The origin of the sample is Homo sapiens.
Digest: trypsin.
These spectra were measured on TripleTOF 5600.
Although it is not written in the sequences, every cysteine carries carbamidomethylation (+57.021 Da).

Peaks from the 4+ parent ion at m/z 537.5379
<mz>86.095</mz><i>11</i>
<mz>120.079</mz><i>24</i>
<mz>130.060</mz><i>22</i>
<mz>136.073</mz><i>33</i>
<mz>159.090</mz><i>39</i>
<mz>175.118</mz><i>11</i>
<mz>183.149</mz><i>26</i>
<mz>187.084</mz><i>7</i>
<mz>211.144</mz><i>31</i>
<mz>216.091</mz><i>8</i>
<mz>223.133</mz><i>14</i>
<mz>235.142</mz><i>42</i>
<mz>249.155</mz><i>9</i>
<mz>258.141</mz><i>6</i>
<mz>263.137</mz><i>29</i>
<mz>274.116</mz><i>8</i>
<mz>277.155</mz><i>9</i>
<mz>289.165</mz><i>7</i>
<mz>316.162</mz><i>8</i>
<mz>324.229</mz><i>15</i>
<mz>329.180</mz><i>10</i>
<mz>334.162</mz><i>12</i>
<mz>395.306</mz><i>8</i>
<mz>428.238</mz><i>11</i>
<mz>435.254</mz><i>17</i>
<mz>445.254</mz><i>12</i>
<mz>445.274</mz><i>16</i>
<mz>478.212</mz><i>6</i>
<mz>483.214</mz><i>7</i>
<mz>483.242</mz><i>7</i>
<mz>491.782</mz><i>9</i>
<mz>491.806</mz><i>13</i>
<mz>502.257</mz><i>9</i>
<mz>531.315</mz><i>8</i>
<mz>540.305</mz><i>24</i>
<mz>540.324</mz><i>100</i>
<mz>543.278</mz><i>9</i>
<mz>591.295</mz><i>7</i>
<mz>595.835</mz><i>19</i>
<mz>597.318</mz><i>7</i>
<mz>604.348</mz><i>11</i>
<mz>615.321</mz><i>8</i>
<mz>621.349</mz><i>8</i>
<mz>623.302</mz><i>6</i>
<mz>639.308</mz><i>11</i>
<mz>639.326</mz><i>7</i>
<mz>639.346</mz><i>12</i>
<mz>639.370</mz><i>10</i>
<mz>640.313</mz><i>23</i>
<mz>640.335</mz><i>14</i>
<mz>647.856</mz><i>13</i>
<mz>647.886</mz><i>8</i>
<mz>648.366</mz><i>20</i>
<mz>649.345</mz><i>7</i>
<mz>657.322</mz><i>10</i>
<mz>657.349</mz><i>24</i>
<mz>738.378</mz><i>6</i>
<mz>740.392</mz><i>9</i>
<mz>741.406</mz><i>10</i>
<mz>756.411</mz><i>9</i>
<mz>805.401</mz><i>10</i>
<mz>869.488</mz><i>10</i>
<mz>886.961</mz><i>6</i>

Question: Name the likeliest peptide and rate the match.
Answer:
1) VYIGSFWSQPLLVPDNRR [confident, 99%]

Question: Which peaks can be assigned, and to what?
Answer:
y9(2+) 540.324
a2 235.142
immonium W 159.090
internal-PL 211.144
b2 263.137
internal-PL-CO 183.149
immonium F 120.079
y5 657.349
y5-NH3 640.313
y10-NH3(2+) 595.835
y7(2+) 435.254
internal-PLL 324.229
y3(2+) 223.133
y11(2+) 647.856
y3 445.254
y11-NH3(2+) 639.346
y3-NH3 428.238
y1 175.118
immonium L/I 86.095
y10(2+) 604.348
y5(2+) 329.180
y7 869.488
internal-YI 277.155
b5-H2O 502.257
y6 756.411
internal-WS 274.116
y9-H2O(2+) 531.315
b6-H2O 649.345
y5-H2O 639.326

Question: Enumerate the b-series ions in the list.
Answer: b2.

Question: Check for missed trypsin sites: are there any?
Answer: 1, located after R17.

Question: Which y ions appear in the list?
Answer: y1, y3, y5, y6, y7, y9, y10 and y11.

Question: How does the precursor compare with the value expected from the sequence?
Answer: theoretical_mz=537.5404; error=-4.6 ppm.